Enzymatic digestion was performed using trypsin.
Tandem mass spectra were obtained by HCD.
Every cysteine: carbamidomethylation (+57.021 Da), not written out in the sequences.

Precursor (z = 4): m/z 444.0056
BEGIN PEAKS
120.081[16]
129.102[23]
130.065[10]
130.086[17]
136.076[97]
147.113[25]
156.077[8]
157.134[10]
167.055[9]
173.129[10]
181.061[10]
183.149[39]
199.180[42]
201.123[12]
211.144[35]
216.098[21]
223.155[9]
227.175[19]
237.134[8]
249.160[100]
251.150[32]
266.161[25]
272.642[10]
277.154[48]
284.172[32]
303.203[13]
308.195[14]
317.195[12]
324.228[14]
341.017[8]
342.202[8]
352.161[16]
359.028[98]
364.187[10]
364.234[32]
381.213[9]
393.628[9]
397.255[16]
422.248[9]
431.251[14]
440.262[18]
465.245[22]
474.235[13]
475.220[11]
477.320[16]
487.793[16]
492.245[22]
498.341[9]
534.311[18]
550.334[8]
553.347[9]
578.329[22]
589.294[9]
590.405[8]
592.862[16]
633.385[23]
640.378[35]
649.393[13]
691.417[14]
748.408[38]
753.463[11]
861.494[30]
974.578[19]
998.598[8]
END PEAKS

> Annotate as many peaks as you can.
147.11 is y1; 284.17 is y2; 397.26 is y3; 534.31 is y4; 633.39 is y5; 317.20 is y5 2+; 748.41 is y6; 861.49 is y7; 431.25 is y7 2+; 974.58 is y8; 487.79 is y8 2+; 592.86 is y10 2+; 277.15 is b2; 364.19 is b3; 492.25 is b4; 589.29 is b5; 129.10 is y1-H2O; 130.09 is y1-NH3; 266.16 is y2-H2O; 422.25 is y7-H2O 2+; 474.24 is b4-H2O; 475.22 is b4-NH3; 249.16 is a2; 173.13 is internal-IS-CO; 183.15 is internal-PL-CO; 199.18 is internal-LL-CO; 201.12 is internal-IS; 211.14 is internal-PL; 216.10 is internal-SQ; 223.16 is internal-HI-CO; 227.18 is internal-LL; 237.13 is internal-VH; 251.15 is internal-HI; 308.20 is internal-PPL; 324.23 is internal-PLL; 342.20 is internal-LLD; 352.16 is internal-DVH; 465.25 is internal-LDVH; 649.39 is internal-PPLLLD; 136.08 is imm(Y)

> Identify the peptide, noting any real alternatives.
#1 YISQPPLLLDVHIHK [0.99]

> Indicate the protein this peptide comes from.
ER degradation-enhancing alpha-mannosidase-like protein 3 (EDEM3, Q9BZQ6), residues 325 to 339.

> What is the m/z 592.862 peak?
mz=592.862; ion=y10 2+; description=the last 10 residues (PLLLDVHIHK), charge 2+